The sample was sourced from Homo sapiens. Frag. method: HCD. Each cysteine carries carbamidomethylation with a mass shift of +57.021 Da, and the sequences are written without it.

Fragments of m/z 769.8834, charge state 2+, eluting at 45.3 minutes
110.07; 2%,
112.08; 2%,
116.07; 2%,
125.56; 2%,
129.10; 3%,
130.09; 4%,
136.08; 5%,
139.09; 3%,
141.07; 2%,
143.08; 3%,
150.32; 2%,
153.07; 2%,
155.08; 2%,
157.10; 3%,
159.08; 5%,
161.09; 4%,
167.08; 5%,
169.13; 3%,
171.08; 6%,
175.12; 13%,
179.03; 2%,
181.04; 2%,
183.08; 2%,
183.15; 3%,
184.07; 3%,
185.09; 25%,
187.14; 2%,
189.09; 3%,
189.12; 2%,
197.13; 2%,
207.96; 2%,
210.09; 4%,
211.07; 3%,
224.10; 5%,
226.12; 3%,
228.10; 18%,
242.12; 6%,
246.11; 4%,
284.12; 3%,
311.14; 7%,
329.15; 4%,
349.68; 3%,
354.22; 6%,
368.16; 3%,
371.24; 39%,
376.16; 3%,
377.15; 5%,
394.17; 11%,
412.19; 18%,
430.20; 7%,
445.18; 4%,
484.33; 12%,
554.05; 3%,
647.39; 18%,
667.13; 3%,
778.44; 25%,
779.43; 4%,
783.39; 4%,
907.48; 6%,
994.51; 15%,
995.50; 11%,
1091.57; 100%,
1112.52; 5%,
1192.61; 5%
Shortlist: {"TSGTTPSEMYLPVR": "almost certain"}
Modified residues: none; Error: +4.9 ppm; Source protein: Arf-GAP with SH3 domain, ANK repeat and PH domain-containing protein 3 (ASAP3, Q8TDY4); Species: Homo sapiens; Precursor neutral mass: 1537.752 Da
Peak assignments:
175.12 → y1
371.24 → y3
484.33 → y4
647.39 → y5
778.44 → y6
907.48 → y7
994.51 → y8
1091.57 → y9
1192.61 → y10
189.09 → b2
246.11 → b3
354.22 → y3-NH3
171.08 → b2-H2O
228.10 → b3-H2O
329.15 → b4-H2O
430.20 → b5-H2O
161.09 → a2
141.07 → internal GT-H2O
157.10 → internal PS-CO
159.08 → internal GT
167.08 → internal PS-H2O
169.13 → internal PV-CO
185.09 → internal PS
197.13 → internal PV
445.18 → internal PSEM
136.08 → imm Y